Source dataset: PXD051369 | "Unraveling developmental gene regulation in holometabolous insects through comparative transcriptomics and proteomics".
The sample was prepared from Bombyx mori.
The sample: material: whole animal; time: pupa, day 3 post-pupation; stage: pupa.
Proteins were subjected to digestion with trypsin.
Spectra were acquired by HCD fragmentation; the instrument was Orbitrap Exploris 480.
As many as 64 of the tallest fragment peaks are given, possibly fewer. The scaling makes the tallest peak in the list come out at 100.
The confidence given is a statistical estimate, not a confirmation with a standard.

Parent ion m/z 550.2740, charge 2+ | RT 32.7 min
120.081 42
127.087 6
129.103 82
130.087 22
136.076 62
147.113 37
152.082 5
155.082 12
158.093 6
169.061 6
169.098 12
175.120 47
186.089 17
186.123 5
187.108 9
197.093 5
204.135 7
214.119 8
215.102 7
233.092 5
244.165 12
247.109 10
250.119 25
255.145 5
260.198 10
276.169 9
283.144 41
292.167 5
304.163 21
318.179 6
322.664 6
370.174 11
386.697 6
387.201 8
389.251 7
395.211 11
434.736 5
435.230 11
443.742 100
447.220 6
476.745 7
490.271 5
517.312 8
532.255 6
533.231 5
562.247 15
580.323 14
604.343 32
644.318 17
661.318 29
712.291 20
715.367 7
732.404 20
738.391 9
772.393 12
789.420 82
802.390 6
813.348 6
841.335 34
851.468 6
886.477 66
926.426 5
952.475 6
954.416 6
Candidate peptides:
1. FYKVDENGK - confident, 99%
PTMs: none
Theoretical neutral mass: 1098.5346 Da
Mass error: -1.0 ppm
Explained intensity: 43%
Bonds covered: 8 of 8
Protein match: Ubiquitin-ribosomal protein eS31 fusion protein (UBI2, Q9XXZ5)
Neutral mass: 1098.533 Da
Fragment matches: {"Imm-F": 120.081, "y1-H2O": 129.103, "y1-NH3": 130.087, "Imm-Y": 136.076, "y1": 147.113, "y2-H2O": 186.123, "y2-NH3": 187.108, "y2": 204.135, "a2": 283.144, "y3": 318.179, "y7-NH3++": 386.697, "y7++": 395.211, "y4": 447.220, "y8++": 476.745, "y5": 562.247, "y6": 661.318, "y7-NH3": 772.393, "y7": 789.420, "y8": 952.475}
Probably co-isolated: VNPGQSQITR/2 at m/z 550.30, with y1 175.120, b2 214.119, y2 276.169, y3 389.251, y4 517.312, y5 604.343, y6 732.404, y8 886.477